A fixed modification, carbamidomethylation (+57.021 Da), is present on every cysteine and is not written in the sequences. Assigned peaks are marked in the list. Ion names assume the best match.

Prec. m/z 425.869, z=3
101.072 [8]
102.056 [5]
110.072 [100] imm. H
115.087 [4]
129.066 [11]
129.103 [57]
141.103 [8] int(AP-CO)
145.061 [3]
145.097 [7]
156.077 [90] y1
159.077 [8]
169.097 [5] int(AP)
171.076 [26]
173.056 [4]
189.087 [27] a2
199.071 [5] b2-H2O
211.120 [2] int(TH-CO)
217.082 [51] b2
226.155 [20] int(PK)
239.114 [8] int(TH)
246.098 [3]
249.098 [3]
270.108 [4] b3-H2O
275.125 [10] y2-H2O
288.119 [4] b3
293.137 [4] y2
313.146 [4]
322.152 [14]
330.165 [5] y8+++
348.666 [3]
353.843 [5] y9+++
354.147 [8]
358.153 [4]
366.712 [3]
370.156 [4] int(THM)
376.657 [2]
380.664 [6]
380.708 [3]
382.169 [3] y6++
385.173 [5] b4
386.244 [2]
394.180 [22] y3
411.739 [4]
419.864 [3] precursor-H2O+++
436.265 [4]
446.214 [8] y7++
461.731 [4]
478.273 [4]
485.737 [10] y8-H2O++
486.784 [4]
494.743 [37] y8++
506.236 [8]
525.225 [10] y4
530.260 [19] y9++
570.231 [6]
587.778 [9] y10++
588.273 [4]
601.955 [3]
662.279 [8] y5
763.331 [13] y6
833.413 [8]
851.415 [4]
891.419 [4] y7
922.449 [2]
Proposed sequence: TDAPKTHMTHH, 99%
PTMs: none
Molecular formula: C53H82N18O17S
Explained intensity: 67%
Cleavages seen: 10 of 10
Observed mass: 1274.585 Da
Stretches of unproven order: none

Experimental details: The sample comes from Homo sapiens. Sample details: material: glioblastoma cell line cells. Fragmented by HCD.